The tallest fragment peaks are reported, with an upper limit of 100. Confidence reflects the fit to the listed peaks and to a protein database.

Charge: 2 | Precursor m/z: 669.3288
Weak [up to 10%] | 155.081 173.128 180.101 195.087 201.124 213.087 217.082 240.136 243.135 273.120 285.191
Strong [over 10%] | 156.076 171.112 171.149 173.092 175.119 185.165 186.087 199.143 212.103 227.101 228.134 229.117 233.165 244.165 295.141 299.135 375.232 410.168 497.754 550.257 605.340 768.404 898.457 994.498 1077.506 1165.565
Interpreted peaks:
| m/z | ion |
|---|---|
| 175.119 | y1+ +R |
| 375.232 | y3+ +SI |
| 605.340 | y5+ +MV |
| 768.404 | y6+ +Y |
| 994.498 | y8+ +PE |
| 497.754 | y8++ |
| 1165.565 | y10+ +GN |
| 173.092 | b2+ +AT |
| 155.081 | b2-H2O+ |
| 212.103 | b3-H2O+ |
| 173.128 | int. SI-CO |
| 201.124 | int. SI |
| 227.101 | int. PE |
| 273.120 | int. TGN |
Best hit: ATGNPEYMVSIR (confidence 0.99)
Calculated monoisotopic mass: 1336.6445 Da; Error: -1.1 ppm; Bond coverage: 6 of 11; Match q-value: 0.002; Neutral mass: 1336.643 Da; Residues whose order the peaks leave open: A1-T2, G3-N4, P5-E6, M8-V9, S10-I11

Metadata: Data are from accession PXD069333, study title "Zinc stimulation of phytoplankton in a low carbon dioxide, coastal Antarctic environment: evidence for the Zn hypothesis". Shipboard incubation experiments with natural coastal Antarctic phytoplankton communities tested whether zinc, iron and vitamin B12 limit growth. Seawater was amended with iron, zinc, B12, combinations, or the iron chelator desferrioxamine B, and the biomass was analysed by metaproteomics to detect zinc and iron stress proteins. The sample: organism: marine phytoplankton community (marine metagenome); material: seawater particulate biomass on GFF filter; setting: coastal Antarctic surface ocean, shipboard incubation. For digestion, trypsin was used. Spectrometer: Orbitrap Fusion.